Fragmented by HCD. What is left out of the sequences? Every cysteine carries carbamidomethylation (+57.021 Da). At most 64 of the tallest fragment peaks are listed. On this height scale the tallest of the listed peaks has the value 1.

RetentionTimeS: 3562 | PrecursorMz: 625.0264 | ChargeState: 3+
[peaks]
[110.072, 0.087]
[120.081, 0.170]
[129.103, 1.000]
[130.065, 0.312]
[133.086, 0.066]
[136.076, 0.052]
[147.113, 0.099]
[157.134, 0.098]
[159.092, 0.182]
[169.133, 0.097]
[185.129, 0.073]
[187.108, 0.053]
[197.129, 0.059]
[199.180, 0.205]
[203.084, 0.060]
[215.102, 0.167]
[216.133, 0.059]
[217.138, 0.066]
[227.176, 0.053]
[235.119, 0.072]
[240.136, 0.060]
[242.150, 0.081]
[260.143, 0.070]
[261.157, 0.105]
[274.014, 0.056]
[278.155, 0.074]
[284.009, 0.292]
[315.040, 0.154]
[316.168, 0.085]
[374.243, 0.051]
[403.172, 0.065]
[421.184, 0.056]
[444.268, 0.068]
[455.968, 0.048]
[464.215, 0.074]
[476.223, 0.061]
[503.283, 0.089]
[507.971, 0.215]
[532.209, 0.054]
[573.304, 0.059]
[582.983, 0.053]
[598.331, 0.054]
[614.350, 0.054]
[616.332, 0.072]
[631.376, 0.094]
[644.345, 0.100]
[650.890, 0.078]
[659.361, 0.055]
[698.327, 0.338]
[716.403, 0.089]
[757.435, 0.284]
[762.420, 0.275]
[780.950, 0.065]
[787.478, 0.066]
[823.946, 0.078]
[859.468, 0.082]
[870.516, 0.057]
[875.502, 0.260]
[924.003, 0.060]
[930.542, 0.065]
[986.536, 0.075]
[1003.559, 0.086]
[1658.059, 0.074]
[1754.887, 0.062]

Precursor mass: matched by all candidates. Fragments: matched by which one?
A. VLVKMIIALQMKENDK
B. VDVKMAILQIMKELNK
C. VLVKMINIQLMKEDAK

Option B.

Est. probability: 99%
Annotation: [(129.103, "y1-H2O"), (147.113, "y1"), (187.108, "a2"), (215.102, "b2"), (261.157, "y2"), (278.155, "b5-H2O^2"), (316.168, "int. MAI"), (374.243, "y3"), (503.283, "y4"), (573.304, "b5"), (614.350, "y5-NH3"), (631.376, "y5"), (644.345, "b6"), (650.890, "y11^2"), (716.403, "y12^2"), (757.435, "b7"), (762.420, "y6"), (870.516, "b8"), (875.502, "y7"), (986.536, "y8-NH3"), (1003.559, "y8")]